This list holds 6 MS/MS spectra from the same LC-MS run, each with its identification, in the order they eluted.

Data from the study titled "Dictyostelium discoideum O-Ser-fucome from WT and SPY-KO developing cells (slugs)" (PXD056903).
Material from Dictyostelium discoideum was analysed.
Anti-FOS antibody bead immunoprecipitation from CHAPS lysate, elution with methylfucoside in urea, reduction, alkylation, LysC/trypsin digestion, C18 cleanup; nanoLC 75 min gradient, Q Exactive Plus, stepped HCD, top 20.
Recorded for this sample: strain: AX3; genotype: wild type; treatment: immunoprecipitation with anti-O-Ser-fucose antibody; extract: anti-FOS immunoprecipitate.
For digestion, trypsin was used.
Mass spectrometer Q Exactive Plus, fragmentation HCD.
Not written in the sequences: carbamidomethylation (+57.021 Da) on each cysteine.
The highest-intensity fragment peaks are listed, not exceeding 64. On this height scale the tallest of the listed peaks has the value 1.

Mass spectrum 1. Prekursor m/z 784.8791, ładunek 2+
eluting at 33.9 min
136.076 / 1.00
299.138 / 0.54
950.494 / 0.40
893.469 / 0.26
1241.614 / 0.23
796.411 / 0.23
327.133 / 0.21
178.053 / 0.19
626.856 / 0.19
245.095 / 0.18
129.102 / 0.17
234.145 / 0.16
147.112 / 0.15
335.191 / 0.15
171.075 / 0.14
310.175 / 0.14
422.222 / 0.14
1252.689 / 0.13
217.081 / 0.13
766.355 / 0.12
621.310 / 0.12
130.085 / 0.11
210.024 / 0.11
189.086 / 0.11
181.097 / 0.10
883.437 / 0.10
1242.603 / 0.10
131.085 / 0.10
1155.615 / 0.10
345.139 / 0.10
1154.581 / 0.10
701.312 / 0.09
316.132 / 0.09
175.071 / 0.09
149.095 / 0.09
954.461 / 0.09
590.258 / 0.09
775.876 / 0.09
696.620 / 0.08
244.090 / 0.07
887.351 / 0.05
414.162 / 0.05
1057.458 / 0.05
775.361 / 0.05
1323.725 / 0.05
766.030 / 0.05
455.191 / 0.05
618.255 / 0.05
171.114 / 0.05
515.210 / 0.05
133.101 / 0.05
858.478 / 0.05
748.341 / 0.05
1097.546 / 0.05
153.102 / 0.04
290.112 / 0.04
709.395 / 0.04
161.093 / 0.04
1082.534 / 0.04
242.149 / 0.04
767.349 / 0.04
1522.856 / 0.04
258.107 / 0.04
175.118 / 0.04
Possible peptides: {"YYSGFGPSGTGAIYK as its M+1 isotope": 0.99}
Peaks accounted for:
136.076 / 1.00 "imm. Y"
299.138 / 0.54 "a2"
950.494 / 0.40 "y10"
893.469 / 0.26 "y9"
1241.614 / 0.23 "y13"
796.411 / 0.23 "y8"
327.133 / 0.21 "b2"
178.053 / 0.19 "none"
626.856 / 0.19 "none"
245.095 / 0.18 "none"
129.102 / 0.17 "y1-H2O"
234.145 / 0.16 "none"
147.112 / 0.15 "y1"
335.191 / 0.15 "none"
171.075 / 0.14 "none"
310.175 / 0.14 "y2"
422.222 / 0.14 "none"
1252.689 / 0.13 "none"
217.081 / 0.13 "none"
766.355 / 0.12 "none"
621.310 / 0.12 "y13^2"
130.085 / 0.11 "y1-NH3"
210.024 / 0.11 "none"
189.086 / 0.11 "none"
181.097 / 0.10 "none"
883.437 / 0.10 "none"
1242.603 / 0.10 "none"
131.085 / 0.10 "none"
1155.615 / 0.10 "none"
345.139 / 0.10 "none"
1154.581 / 0.10 "y12"
701.312 / 0.09 "none"
316.132 / 0.09 "none"
175.071 / 0.09 "none"
149.095 / 0.09 "none"
954.461 / 0.09 "none"
590.258 / 0.09 "a5"
775.876 / 0.09 "none"
696.620 / 0.08 "none"
244.090 / 0.07 "none"
887.351 / 0.05 "none"
414.162 / 0.05 "b3"
1057.458 / 0.05 "none"
775.361 / 0.05 "precursor-H2O^2"
1323.725 / 0.05 "none"
766.030 / 0.05 "none"
455.191 / 0.05 "YSGF internal"
618.255 / 0.05 "b5"
171.114 / 0.05 "none"
515.210 / 0.05 "none"
133.101 / 0.05 "none"
858.478 / 0.05 "none"
748.341 / 0.05 "none"
1097.546 / 0.05 "none"
153.102 / 0.04 "none"
290.112 / 0.04 "none"
709.395 / 0.04 "none"
161.093 / 0.04 "none"
1082.534 / 0.04 "none"
242.149 / 0.04 "GAI internal"
767.349 / 0.04 "none"
1522.856 / 0.04 "none"
258.107 / 0.04 "none"
175.118 / 0.04 "none"

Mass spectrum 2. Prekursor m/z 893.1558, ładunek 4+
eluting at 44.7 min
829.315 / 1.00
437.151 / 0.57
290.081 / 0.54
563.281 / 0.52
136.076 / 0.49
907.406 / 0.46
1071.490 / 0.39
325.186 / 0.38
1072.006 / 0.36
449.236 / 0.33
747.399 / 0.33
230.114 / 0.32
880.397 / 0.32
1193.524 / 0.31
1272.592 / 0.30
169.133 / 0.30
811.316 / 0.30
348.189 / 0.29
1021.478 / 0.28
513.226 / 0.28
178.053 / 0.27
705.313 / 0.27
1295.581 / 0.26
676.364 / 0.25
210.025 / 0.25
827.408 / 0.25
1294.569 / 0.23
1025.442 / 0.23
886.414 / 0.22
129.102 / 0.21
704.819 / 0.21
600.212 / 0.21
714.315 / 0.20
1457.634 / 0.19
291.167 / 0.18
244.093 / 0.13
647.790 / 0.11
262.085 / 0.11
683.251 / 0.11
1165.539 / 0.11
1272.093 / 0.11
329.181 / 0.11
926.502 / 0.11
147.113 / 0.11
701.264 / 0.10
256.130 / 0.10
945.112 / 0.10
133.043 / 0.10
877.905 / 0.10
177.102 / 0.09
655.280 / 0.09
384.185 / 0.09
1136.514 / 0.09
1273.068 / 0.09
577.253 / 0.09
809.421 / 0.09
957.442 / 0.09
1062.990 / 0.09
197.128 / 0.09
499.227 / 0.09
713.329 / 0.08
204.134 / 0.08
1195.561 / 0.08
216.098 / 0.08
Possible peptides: {"CEFYTQPVQSSVTQVGADIYTGDNCALNTGSGK as its M+2 isotope": 0.99}
Peaks accounted for:
829.315 / 1.00 "b6"
437.151 / 0.57 "b3"
290.081 / 0.54 "b2"
563.281 / 0.52 "y6"
136.076 / 0.49 "imm. Y"
907.406 / 0.46 "y18^2"
1071.490 / 0.39 "y21^2"
325.186 / 0.38 "QPV internal"
1072.006 / 0.36 "none"
449.236 / 0.33 "y5"
747.399 / 0.33 "y8"
230.114 / 0.32 "TQ internal"
880.397 / 0.32 "none"
1193.524 / 0.31 "y12"
1272.592 / 0.30 "y25^2 13C"
169.133 / 0.30 "PV-CO internal"
811.316 / 0.30 "b6-H2O"
348.189 / 0.29 "y4"
1021.478 / 0.28 "y10"
513.226 / 0.28 "none"
178.053 / 0.27 "none"
705.313 / 0.27 "none"
1295.581 / 0.26 "y13 13C"
676.364 / 0.25 "y7"
210.025 / 0.25 "none"
827.408 / 0.25 "none"
1294.569 / 0.23 "y13"
1025.442 / 0.23 "b8"
886.414 / 0.22 "none"
129.102 / 0.21 "y1-H2O"
704.819 / 0.21 "none"
600.212 / 0.21 "b4"
714.315 / 0.20 "none"
1457.634 / 0.19 "y14"
291.167 / 0.18 "y3"
244.093 / 0.13 "GAD internal"
647.790 / 0.11 "y13^2"
262.085 / 0.11 "a2"
683.251 / 0.11 "b5-H2O"
1165.539 / 0.11 "none"
1272.093 / 0.11 "y25^2"
329.181 / 0.11 "VTQ internal"
926.502 / 0.11 "none"
147.113 / 0.11 "y1"
701.264 / 0.10 "b5"
256.130 / 0.10 "none"
945.112 / 0.10 "none"
133.043 / 0.10 "a1"
877.905 / 0.10 "none"
177.102 / 0.09 "none"
655.280 / 0.09 "none"
384.185 / 0.09 "none"
1136.514 / 0.09 "y11"
1273.068 / 0.09 "none"
577.253 / 0.09 "none"
809.421 / 0.09 "none"
957.442 / 0.09 "none"
1062.990 / 0.09 "y21-NH3^2"
197.128 / 0.09 "PV internal"
499.227 / 0.09 "none"
713.329 / 0.08 "none"
204.134 / 0.08 "y2"
1195.561 / 0.08 "none"
216.098 / 0.08 "QS internal"

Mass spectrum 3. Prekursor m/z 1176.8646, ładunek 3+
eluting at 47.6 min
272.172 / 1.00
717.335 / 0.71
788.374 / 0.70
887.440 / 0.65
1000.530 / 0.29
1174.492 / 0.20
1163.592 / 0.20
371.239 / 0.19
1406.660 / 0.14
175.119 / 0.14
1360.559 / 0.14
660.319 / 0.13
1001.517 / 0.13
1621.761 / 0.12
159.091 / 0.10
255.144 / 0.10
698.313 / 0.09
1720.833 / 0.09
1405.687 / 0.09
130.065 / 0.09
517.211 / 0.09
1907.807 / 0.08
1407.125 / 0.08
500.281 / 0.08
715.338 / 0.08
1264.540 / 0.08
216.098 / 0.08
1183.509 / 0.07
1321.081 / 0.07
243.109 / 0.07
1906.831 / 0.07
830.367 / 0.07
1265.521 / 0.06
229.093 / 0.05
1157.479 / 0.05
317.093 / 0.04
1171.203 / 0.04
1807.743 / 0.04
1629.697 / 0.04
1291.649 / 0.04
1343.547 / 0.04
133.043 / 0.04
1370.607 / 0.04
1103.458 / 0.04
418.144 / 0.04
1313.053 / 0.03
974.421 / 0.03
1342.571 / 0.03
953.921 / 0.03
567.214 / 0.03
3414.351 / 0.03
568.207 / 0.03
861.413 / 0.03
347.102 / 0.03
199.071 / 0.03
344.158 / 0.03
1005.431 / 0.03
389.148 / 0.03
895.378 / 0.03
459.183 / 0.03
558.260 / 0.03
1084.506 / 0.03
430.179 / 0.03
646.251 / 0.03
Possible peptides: {"NNGTNTIDGSEAWCSSIVDTNQYIVAGCEVPR as its M+1 isotope": 0.99}
Peaks accounted for:
272.172 / 1.00 "y2"
717.335 / 0.71 "y6"
788.374 / 0.70 "y7"
887.440 / 0.65 "y8"
1000.530 / 0.29 "y9"
1174.492 / 0.20 "b12"
1163.592 / 0.20 "y10"
371.239 / 0.19 "y3"
1406.660 / 0.14 "none"
175.119 / 0.14 "y1"
1360.559 / 0.14 "b13"
660.319 / 0.13 "y5"
1001.517 / 0.13 "none"
1621.761 / 0.12 "y14"
159.091 / 0.10 "imm. W"
255.144 / 0.10 "y2-NH3"
698.313 / 0.09 "b7-NH3"
1720.833 / 0.09 "y15"
1405.687 / 0.09 "y12"
130.065 / 0.09 "none"
517.211 / 0.09 "none"
1907.807 / 0.08 "none"
1407.125 / 0.08 "y25^2"
500.281 / 0.08 "y4"
715.338 / 0.08 "b7"
1264.540 / 0.08 "none"
216.098 / 0.08 "TN internal"
1183.509 / 0.07 "none"
1321.081 / 0.07 "y23^2"
243.109 / 0.07 "NQ internal"
1906.831 / 0.07 "b18"
830.367 / 0.07 "b8"
1265.521 / 0.06 "none"
229.093 / 0.05 "b2"
1157.479 / 0.05 "b12-NH3"
317.093 / 0.04 "none"
1171.203 / 0.04 "none"
1807.743 / 0.04 "b17"
1629.697 / 0.04 "none"
1291.649 / 0.04 "y11"
1343.547 / 0.04 "b13-NH3"
133.043 / 0.04 "imm. C(cam)"
1370.607 / 0.04 "none"
1103.458 / 0.04 "b11"
418.144 / 0.04 "none"
1313.053 / 0.03 "none"
974.421 / 0.03 "b10"
1342.571 / 0.03 "b13-H2O"
953.921 / 0.03 "none"
567.214 / 0.03 "none"
3414.351 / 0.03 "none"
568.207 / 0.03 "none"
861.413 / 0.03 "none"
347.102 / 0.03 "GCE internal"
199.071 / 0.03 "none"
344.158 / 0.03 "TNQ internal"
1005.431 / 0.03 "none"
389.148 / 0.03 "CEV internal"
895.378 / 0.03 "none"
459.183 / 0.03 "DTNQ internal"
558.260 / 0.03 "none"
1084.506 / 0.03 "y19^2"
430.179 / 0.03 "none"
646.251 / 0.03 "none"

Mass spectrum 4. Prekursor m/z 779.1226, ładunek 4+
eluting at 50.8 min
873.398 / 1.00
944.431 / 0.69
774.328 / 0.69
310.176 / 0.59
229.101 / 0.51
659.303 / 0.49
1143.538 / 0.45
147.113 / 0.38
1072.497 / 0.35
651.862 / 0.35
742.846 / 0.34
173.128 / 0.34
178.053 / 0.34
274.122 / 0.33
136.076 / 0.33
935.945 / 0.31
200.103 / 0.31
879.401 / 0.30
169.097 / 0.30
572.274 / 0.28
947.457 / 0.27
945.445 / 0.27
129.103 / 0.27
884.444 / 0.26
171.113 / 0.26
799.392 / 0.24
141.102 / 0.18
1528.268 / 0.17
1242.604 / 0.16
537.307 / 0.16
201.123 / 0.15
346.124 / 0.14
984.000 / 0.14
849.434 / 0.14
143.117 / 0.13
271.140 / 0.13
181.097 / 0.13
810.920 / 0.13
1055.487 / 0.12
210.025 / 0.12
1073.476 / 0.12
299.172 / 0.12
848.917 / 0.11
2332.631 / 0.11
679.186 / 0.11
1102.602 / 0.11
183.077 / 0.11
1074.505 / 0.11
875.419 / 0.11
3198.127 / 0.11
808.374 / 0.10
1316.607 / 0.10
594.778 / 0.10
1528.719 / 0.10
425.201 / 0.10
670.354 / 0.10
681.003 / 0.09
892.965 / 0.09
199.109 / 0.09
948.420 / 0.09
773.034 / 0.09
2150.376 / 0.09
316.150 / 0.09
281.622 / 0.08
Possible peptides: {"AAMPAPTAVKESEESEEIVAQAVDSFDYK as its M+1 isotope": 0.90}
Peaks accounted for:
873.398 / 1.00 "y7"
944.431 / 0.69 "y8"
774.328 / 0.69 "y6"
310.176 / 0.59 "y2"
229.101 / 0.51 "MP internal"
659.303 / 0.49 "y5"
1143.538 / 0.45 "y10"
147.113 / 0.38 "y1"
1072.497 / 0.35 "y9"
651.862 / 0.35 "none"
742.846 / 0.34 "none"
173.128 / 0.34 "none"
178.053 / 0.34 "none"
274.122 / 0.33 "b3"
136.076 / 0.33 "imm. Y"
935.945 / 0.31 "b18^2"
200.103 / 0.31 "AQ internal"
879.401 / 0.30 "b17^2"
169.097 / 0.30 "PA internal"
572.274 / 0.28 "y4"
947.457 / 0.27 "none"
945.445 / 0.27 "none"
129.103 / 0.27 "y1-H2O"
884.444 / 0.26 "none"
171.113 / 0.26 "AV internal"
799.392 / 0.24 "none"
141.102 / 0.18 "PA-CO internal"
1528.268 / 0.17 "none"
1242.604 / 0.16 "y11"
537.307 / 0.16 "PAPTAV internal"
201.123 / 0.15 "none"
346.124 / 0.14 "ESE internal"
984.000 / 0.14 "none"
849.434 / 0.14 "none"
143.117 / 0.13 "AV-CO internal"
271.140 / 0.13 "AQA internal"
181.097 / 0.13 "PT-H2O internal"
810.920 / 0.13 "none"
1055.487 / 0.12 "none"
210.025 / 0.12 "none"
1073.476 / 0.12 "none"
299.172 / 0.12 "VAQ internal"
848.917 / 0.11 "none"
2332.631 / 0.11 "none"
679.186 / 0.11 "none"
1102.602 / 0.11 "none"
183.077 / 0.11 "none"
1074.505 / 0.11 "none"
875.419 / 0.11 "none"
3198.127 / 0.11 "none"
808.374 / 0.10 "none"
1316.607 / 0.10 "none"
594.778 / 0.10 "none"
1528.719 / 0.10 "none"
425.201 / 0.10 "y3"
670.354 / 0.10 "none"
681.003 / 0.09 "none"
892.965 / 0.09 "none"
199.109 / 0.09 "PT internal"
948.420 / 0.09 "none"
773.034 / 0.09 "none"
2150.376 / 0.09 "none"
316.150 / 0.09 "none"
281.622 / 0.08 "none"

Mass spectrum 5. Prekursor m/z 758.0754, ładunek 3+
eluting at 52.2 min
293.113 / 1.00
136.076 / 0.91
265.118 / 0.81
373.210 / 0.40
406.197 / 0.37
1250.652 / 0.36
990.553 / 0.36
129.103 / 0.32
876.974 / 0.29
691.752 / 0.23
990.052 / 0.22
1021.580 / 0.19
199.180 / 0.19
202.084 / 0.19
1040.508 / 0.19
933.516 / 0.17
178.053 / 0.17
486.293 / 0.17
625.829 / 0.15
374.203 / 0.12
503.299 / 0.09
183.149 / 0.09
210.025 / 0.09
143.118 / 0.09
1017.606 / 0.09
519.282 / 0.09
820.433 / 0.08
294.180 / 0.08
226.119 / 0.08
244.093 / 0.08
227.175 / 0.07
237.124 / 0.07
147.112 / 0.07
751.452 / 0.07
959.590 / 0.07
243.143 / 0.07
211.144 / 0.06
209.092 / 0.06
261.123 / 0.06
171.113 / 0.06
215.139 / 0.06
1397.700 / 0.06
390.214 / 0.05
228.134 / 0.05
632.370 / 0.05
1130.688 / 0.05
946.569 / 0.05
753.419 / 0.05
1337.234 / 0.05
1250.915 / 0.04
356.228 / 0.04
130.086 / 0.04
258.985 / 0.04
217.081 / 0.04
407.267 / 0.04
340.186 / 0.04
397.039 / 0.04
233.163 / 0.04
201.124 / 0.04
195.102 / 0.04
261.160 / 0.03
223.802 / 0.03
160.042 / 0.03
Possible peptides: {"YELLLNKFPIENENFLFK as its M+1 isotope": 0.99}
Peaks accounted for:
293.113 / 1.00 "b2"
136.076 / 0.91 "imm. Y"
265.118 / 0.81 "a2"
373.210 / 0.40 "none"
406.197 / 0.37 "b3"
1250.652 / 0.36 "y10"
990.553 / 0.36 "y16^2 13C"
129.103 / 0.32 "y1-H2O"
876.974 / 0.29 "y14^2"
691.752 / 0.23 "none"
990.052 / 0.22 "y16^2"
1021.580 / 0.19 "b8"
199.180 / 0.19 "LL-CO internal"
202.084 / 0.19 "none"
1040.508 / 0.19 "y8"
933.516 / 0.17 "y15^2"
178.053 / 0.17 "none"
486.293 / 0.17 "none"
625.829 / 0.15 "y10^2"
374.203 / 0.12 "none"
503.299 / 0.09 "LNKF internal"
183.149 / 0.09 "PI-CO internal"
210.025 / 0.09 "none"
143.118 / 0.09 "none"
1017.606 / 0.09 "none"
519.282 / 0.09 "b4"
820.433 / 0.08 "y13^2"
294.180 / 0.08 "y2"
226.119 / 0.08 "none"
244.093 / 0.08 "EN internal"
227.175 / 0.07 "LL internal"
237.124 / 0.07 "none"
147.112 / 0.07 "y1"
751.452 / 0.07 "none"
959.590 / 0.07 "none"
243.143 / 0.07 "none"
211.144 / 0.06 "PI internal"
209.092 / 0.06 "none"
261.123 / 0.06 "none"
171.113 / 0.06 "none"
215.139 / 0.06 "none"
1397.700 / 0.06 "y11"
390.214 / 0.05 "y6-H2O^2"
228.134 / 0.05 "LN internal"
632.370 / 0.05 "b5"
1130.688 / 0.05 "none"
946.569 / 0.05 "none"
753.419 / 0.05 "none"
1337.234 / 0.05 "none"
1250.915 / 0.04 "none"
356.228 / 0.04 "LNK internal"
130.086 / 0.04 "y1-NH3"
258.985 / 0.04 "none"
217.081 / 0.04 "none"
407.267 / 0.04 "y3"
340.186 / 0.04 "PIE internal"
397.039 / 0.04 "none"
233.163 / 0.04 "none"
201.124 / 0.04 "none"
195.102 / 0.04 "none"
261.160 / 0.03 "FL internal"
223.802 / 0.03 "none"
160.042 / 0.03 "none"

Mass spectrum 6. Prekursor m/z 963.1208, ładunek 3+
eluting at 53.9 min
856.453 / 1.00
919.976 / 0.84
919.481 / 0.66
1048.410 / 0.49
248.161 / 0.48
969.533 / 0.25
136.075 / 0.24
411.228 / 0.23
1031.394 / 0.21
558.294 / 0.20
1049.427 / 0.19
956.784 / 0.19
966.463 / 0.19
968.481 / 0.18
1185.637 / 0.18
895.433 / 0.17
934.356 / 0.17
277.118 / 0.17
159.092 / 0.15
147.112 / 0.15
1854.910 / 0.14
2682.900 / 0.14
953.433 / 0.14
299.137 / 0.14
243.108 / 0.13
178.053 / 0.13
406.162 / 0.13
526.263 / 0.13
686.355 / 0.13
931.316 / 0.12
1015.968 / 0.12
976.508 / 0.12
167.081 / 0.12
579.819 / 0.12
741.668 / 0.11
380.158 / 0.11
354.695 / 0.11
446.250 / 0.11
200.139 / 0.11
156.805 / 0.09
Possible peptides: {"YSFEEFMNPSNINQSQIGLQFYTK as its M+2 isotope": 0.90}
Peaks accounted for:
856.453 / 1.00 "y7"
919.976 / 0.84 "y16^2 13C"
919.481 / 0.66 "y16^2"
1048.410 / 0.49 "b8"
248.161 / 0.48 "y2"
969.533 / 0.25 "y8"
136.075 / 0.24 "imm. Y"
411.228 / 0.23 "y3"
1031.394 / 0.21 "b8-NH3"
558.294 / 0.20 "y4"
1049.427 / 0.19 "none"
956.784 / 0.19 "precursor-NH3^3"
966.463 / 0.19 "none"
968.481 / 0.18 "none"
1185.637 / 0.18 "none"
895.433 / 0.17 "none"
934.356 / 0.17 "b7"
277.118 / 0.17 "FE internal"
159.092 / 0.15 "none"
147.112 / 0.15 "y1"
1854.910 / 0.14 "none"
2682.900 / 0.14 "none"
953.433 / 0.14 "none"
299.137 / 0.14 "NPS internal"
243.108 / 0.13 "NQ internal"
178.053 / 0.13 "none"
406.162 / 0.13 "FEE internal"
526.263 / 0.13 "PSNIN internal"
686.355 / 0.13 "y5"
931.316 / 0.12 "none"
1015.968 / 0.12 "none"
976.508 / 0.12 "y17^2"
167.081 / 0.12 "none"
579.819 / 0.12 "none"
741.668 / 0.11 "none"
380.158 / 0.11 "b3-H2O"
354.695 / 0.11 "none"
446.250 / 0.11 "none"
200.139 / 0.11 "none"
156.805 / 0.09 "none"